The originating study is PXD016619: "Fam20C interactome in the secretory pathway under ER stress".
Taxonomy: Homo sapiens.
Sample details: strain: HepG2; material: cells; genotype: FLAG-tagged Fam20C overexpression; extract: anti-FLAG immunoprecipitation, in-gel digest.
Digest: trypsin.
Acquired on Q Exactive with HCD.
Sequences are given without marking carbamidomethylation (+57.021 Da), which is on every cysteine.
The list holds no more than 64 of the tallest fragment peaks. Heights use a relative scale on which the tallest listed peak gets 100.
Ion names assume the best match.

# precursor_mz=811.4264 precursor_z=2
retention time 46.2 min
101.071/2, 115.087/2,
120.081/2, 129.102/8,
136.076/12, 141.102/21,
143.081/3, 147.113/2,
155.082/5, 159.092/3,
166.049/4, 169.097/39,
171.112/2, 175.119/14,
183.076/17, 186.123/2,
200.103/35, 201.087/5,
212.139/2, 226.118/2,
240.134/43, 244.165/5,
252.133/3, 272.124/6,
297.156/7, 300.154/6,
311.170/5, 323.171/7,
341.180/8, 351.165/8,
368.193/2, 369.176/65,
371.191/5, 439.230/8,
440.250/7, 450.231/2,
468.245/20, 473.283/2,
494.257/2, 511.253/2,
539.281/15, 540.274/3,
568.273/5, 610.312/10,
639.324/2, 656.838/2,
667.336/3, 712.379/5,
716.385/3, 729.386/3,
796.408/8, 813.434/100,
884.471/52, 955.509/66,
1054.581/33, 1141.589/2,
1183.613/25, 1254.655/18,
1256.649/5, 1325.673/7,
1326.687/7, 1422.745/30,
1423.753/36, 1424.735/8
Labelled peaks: 101.071 = imm. Q, 115.087 = int. AA-CO, 141.102 = int. PA-CO, 143.081 = int. AA, 155.082 = int. PG, 159.092 = imm. W, 169.097 = int. PA, 171.112 = int. VA, 175.119 = y1, 183.076 = b2-NH3, 200.103 = b2, 201.087 = int. AE, 226.118 = int. QP, 240.134 = int. PAA, 272.124 = int. AAE, 297.156 = b3, 300.154 = int. AEV, 351.165 = b4-NH3, 368.193 = b4, 369.176 = int. PAAE, 371.191 = int. AAEV, 439.230 = b5, 468.245 = int. PAAEV, 473.283 = y4, 539.281 = int. PAAEVA, 540.274 = a6, 568.273 = b6, 639.324 = int. PGWAQV, 667.336 = b7, 716.385 = y6, 796.408 = y7-NH3, 813.434 = y7, 884.471 = y8, 955.509 = y9, 1054.581 = y10, 1183.613 = y11, 1254.655 = y12, 1422.745 = y14, 1423.753 = y14 13C
Putative peptide: AQPAAEVAAPGWAQVR, 99%
Theoretical neutral mass: 1620.8372 Da
Error: +0.6 ppm
Share of listed intensity explained: 86%
Cleavages seen: 11 of 15
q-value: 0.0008
From protein: Extracellular serine/threonine protein kinase FAM20C (FAM20C, Q8IXL6)
Residues: 49-64
Protein's organism: Homo sapiens
Specificity: one end was not made by the enzyme